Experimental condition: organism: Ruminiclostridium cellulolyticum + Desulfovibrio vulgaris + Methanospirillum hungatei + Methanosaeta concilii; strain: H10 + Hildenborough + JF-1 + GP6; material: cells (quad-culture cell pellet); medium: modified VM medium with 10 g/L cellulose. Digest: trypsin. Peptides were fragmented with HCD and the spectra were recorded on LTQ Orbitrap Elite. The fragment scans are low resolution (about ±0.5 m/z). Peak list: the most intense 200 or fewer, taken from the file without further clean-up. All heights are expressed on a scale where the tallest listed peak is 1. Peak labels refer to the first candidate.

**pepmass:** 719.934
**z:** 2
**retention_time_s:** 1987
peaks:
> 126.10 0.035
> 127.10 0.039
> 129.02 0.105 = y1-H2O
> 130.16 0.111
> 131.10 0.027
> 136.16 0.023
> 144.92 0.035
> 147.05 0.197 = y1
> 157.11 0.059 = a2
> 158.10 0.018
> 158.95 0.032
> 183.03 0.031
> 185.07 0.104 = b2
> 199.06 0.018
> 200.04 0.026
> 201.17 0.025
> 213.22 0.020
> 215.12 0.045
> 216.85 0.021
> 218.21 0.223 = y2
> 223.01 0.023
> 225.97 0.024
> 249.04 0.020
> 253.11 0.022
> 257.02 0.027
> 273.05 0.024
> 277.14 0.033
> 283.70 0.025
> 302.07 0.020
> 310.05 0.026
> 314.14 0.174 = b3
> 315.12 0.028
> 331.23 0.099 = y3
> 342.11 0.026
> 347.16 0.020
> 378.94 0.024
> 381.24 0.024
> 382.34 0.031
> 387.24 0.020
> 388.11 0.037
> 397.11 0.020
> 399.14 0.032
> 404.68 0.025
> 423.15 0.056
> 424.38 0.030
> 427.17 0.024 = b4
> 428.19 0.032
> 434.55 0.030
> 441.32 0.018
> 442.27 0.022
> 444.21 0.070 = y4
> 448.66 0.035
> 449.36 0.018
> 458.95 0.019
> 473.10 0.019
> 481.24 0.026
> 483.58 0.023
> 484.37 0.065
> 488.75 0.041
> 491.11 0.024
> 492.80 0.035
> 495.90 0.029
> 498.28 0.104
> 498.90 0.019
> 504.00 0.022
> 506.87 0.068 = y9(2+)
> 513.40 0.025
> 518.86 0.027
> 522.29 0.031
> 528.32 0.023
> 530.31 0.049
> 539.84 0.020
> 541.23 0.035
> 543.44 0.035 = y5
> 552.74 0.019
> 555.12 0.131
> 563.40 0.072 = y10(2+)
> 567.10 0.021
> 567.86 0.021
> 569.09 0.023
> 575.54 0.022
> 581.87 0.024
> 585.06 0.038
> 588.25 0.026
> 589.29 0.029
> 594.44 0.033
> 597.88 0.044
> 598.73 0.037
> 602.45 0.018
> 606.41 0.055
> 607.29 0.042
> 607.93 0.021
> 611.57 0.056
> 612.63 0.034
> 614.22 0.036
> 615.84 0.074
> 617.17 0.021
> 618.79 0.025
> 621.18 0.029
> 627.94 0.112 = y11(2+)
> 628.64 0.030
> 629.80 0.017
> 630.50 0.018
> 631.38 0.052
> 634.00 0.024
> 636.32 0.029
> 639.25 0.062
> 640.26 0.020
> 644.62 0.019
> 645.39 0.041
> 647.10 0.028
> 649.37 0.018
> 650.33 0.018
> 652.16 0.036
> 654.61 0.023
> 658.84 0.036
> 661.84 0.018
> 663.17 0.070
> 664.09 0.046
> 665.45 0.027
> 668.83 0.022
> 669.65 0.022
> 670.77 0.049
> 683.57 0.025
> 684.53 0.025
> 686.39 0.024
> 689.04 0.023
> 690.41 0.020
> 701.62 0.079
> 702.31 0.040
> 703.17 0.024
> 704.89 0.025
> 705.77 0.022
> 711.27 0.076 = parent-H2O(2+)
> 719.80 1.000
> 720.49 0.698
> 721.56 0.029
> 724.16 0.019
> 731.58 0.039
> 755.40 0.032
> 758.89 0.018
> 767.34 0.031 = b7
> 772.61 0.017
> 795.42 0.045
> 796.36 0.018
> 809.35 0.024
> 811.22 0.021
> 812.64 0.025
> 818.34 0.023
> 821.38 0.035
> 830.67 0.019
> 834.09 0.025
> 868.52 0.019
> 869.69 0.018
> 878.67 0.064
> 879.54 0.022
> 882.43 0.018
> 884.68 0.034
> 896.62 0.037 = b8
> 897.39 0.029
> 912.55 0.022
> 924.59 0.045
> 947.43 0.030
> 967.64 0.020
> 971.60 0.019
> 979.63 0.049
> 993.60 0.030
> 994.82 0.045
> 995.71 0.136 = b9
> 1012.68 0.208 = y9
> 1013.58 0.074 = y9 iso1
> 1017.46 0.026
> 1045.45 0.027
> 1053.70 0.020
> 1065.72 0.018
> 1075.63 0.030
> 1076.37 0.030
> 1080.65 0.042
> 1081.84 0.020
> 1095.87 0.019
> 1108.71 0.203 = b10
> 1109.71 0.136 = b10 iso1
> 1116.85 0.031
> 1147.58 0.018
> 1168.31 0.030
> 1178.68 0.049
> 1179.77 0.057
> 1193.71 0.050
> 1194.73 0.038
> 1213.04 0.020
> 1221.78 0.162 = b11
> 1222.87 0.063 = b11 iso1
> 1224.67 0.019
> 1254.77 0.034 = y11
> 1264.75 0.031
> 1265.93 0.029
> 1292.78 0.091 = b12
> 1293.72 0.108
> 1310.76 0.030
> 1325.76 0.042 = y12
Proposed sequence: LAELPSREVLIAK [0.99]
Formula: C65H115N17O19
Calculated mass: 1437.8555 Da
Bond coverage: 10 of 12
Protein's organism: Ruminiclostridium cellulolyticum